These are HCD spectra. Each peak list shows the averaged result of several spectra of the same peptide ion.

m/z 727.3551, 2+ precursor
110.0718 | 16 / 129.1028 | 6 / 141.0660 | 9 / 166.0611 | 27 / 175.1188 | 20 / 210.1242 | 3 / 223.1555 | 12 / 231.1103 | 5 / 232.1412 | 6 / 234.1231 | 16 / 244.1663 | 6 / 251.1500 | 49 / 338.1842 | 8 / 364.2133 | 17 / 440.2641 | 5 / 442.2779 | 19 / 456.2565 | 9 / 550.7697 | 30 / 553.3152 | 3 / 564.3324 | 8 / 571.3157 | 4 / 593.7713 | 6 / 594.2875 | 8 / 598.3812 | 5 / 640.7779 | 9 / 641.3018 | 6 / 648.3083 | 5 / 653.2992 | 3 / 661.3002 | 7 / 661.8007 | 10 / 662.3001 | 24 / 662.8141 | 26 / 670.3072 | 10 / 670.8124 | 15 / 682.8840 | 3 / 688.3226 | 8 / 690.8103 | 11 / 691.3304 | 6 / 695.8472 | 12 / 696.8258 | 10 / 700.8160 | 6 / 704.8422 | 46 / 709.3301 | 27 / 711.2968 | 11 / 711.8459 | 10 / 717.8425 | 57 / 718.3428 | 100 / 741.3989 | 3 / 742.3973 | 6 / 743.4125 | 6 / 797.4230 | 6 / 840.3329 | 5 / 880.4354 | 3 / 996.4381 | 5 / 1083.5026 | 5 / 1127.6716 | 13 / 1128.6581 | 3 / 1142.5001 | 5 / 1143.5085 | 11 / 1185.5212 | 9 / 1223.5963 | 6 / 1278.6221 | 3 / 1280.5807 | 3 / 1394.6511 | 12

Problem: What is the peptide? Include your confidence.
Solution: IHSEEDERP(ox)IGR (confidence 0.90); or IH(ox)SEEDERPIGR (confidence 0.05)
Same sequence; the site is what is uncertain.

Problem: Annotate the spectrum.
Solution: 110.0718 = imm. H, 175.1188 = y1, 223.1555 = a2, 232.1412 = y2, 251.1500 = b2, 338.1842 = b3, 440.2641 = y4-H2O, 593.7713 = y10-NH3^2, 661.8007 = y11-H2O^2, 662.3001 = y11-NH3^2, 670.8124 = y11^2, 711.2968 = b6, 718.3428 = p-H2O^2, 743.4125 = y6, 840.3329 = b7, 996.4381 = b8, 1185.5212 = y10-H2O